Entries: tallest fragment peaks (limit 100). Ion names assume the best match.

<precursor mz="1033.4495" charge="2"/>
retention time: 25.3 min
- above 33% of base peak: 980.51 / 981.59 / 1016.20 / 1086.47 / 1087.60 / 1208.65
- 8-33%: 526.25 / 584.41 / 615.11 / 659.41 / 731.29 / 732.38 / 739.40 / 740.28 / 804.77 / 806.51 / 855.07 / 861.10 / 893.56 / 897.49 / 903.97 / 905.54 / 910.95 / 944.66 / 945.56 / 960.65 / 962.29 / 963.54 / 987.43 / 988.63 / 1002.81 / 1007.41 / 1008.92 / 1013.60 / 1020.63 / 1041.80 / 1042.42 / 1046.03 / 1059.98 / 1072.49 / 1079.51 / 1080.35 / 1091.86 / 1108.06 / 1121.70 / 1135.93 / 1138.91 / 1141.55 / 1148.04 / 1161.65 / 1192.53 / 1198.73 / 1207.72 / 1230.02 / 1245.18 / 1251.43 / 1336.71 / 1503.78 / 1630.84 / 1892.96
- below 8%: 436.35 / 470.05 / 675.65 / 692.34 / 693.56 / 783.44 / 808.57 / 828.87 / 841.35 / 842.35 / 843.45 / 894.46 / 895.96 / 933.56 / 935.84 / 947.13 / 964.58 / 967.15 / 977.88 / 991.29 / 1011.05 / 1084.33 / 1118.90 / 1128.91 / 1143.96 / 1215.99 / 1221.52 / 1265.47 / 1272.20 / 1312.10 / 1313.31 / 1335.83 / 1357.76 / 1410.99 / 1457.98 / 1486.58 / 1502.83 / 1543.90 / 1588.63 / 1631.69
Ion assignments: y3 +NFR 436.35, y5 +QQ 692.34, y6 +N 806.51, y7 +S 893.56, y8 +S 980.51, y9 +V 1079.51, y10 +Q 1207.72, y16^2 977.88, b6 731.29, b8 +QQ 987.43, b9 +V 1086.47, b14 1630.84, b7-18 841.35, b6 M+1 732.38, y7 M+1 894.46, y8 M+1 981.59, b9 M+1 1087.60, b14 M+1 1631.69
Sequences that fit:
  [Gln->pyro-Glu]-QNQDDFQQVSSNQQNFR 99%
Mods: cyclisation to pyroglutamate on the N-terminus | Chemical formula: C85H124N28O33 | Share of listed intensity explained: 35% | Cleavages seen: 9 of 16 | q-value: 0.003 | Protein match: Small ribosomal subunit protein bS6 (rpsF, Q4A870) | Location: 158-174 | Organism: Mesomycoplasma hyopneumoniae | Order taken from the database: N2-F6, N15-R17

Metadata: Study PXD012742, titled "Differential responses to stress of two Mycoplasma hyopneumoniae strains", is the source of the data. Organisms in this study: Mesomycoplasma hyopneumoniae J and Mesomycoplasma hyopneumoniae 7448. The peptides result from digestion with trypsin. Instrument: LTQ Orbitrap Elite; fragmentation: CID. The fragment scans are low resolution (about ±0.5 m/z).